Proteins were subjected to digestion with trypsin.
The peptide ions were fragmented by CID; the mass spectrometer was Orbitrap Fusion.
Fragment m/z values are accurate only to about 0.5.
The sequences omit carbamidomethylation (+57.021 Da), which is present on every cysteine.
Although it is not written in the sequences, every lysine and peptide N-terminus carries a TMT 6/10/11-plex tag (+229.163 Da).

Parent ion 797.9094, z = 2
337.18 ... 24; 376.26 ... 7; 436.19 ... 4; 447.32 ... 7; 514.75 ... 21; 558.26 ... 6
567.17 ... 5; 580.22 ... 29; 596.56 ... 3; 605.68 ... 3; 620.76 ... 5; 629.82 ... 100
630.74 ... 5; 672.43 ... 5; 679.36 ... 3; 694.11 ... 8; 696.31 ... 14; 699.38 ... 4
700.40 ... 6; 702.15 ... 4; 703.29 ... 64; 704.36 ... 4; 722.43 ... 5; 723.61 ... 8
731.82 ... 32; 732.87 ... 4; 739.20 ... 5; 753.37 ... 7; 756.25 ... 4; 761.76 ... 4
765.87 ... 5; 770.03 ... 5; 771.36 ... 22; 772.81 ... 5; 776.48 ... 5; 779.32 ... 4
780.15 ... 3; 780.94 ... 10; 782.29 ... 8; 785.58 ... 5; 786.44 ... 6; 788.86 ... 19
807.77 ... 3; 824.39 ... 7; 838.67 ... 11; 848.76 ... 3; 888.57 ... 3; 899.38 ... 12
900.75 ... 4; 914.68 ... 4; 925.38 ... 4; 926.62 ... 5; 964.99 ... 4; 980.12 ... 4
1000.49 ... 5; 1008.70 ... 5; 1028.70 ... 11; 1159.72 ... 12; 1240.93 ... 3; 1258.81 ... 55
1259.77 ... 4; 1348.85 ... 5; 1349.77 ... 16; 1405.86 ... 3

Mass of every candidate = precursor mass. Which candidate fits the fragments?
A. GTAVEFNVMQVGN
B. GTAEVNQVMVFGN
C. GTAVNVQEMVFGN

The answer is C.

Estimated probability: 99%
Matched peaks:
337.18	y3
436.19	y4
567.17	y5
696.31	y6
824.39	y7
558.26	b4
672.43	b5
771.36	b6
899.38	b7
1028.70	b8
1159.72	b9
1258.81	b10
1405.86	b11
679.36	y6-NH3
753.37	b6-H2O
788.86	p-H2O++
1259.77	b10 M+1